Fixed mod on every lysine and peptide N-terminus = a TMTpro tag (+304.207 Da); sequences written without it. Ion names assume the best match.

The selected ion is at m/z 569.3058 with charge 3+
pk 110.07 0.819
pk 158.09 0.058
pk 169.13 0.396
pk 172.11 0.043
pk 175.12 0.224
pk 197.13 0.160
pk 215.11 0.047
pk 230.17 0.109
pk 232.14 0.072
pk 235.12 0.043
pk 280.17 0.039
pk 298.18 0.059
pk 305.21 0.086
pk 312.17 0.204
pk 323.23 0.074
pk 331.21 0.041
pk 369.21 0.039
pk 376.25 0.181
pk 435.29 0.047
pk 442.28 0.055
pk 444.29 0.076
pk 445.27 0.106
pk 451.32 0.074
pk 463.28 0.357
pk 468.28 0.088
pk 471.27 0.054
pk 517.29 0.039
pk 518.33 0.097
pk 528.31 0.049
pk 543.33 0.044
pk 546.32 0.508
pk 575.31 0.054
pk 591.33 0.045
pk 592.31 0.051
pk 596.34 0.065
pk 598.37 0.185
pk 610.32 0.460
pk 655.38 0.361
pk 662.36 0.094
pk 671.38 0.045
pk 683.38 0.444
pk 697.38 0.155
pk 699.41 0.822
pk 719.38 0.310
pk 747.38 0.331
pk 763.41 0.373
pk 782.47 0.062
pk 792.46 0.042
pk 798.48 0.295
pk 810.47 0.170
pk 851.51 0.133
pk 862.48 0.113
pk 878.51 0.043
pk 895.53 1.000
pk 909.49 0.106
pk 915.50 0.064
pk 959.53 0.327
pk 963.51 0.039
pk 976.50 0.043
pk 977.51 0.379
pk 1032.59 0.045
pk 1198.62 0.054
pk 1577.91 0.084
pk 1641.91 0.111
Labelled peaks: y1 175.12, y2 232.14, y3 331.21, y4 444.29, y5 591.33, y6 662.36, y7 763.41, y8 862.48, y9 959.53, b1 376.25, b2 463.28, b3 610.32, b4 747.38, y1-NH3 158.09, y2-NH3 215.11, y6-CH4SO 598.37, y7-CH4SO 699.41, y8-CH4SO 798.48, y9-CH4SO 895.53, y9-H2O(2+) 471.27, y10-CH4SO 1032.59, b2-H2O 445.27, b3-CH4SO 546.32, b3-H2O 592.31, b4-CH4SO 683.38, b9-CH4SO 1198.62, a2 435.29, a4 719.38, int. PVT-H2O 280.17, int. PVT 298.18, int. PVTA 369.21, immonium H 110.07, whole tag 305.21
Candidates, best first: {"ASM(+15.99)HPVTAM(+15.99)LVGR": "99%"}
Modified residues: oxidation on M3 and oxidation on M9
Molecular formula: C66[13C]7H125N19[15N]2O21S2
Calculated monoisotopic mass: 1704.8976 Da
Error: -1.2 ppm
Backbone bonds with an ion: 12 of 12
Protein's organism: Mus musculus
Measured neutral mass: 1704.896 Da
Order not fixed by the main ion series: none

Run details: Sample from Mus musculus. Recorded for this sample: strain: C57BL/6J; genotype: wild type; mixed in run: ages 6, 15, 24 and 30 months. Proteolytic enzyme: trypsin. Instrument of acquisition: Orbitrap Fusion Lumos.